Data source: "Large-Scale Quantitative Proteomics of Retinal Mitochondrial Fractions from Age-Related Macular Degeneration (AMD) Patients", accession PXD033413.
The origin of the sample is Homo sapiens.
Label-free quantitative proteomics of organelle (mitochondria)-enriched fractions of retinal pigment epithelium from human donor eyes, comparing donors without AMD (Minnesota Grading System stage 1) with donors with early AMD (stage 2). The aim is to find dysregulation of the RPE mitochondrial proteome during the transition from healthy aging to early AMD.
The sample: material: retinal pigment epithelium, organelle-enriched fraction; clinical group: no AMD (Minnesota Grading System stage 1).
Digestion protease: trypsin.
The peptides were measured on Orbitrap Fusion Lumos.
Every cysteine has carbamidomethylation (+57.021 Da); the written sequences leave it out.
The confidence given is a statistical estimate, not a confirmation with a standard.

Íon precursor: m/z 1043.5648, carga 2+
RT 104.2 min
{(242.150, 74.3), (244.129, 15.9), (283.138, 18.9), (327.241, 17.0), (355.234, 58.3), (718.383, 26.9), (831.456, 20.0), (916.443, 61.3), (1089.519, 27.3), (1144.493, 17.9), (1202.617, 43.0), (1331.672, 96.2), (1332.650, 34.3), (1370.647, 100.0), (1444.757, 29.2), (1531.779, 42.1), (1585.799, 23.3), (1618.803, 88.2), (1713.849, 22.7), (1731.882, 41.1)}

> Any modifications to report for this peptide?
No reportable modification.

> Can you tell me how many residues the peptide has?
Peptide length = 19 residues.

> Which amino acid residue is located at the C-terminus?
Lysine [K].

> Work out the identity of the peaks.
718.383 -> y6, 831.456 -> y7 +L, 1202.617 -> y10 +LEE, 1331.672 -> y11 +E, 1444.757 -> y12 +I, 1531.779 -> y13 +S, 1618.803 -> y14 +S, 1731.882 -> y15 +L, 242.150 -> b3 +GAL, 355.234 -> b4 +L, 327.241 -> a4

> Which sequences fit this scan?
GALLLSSIELEELKAENEK, probability 99%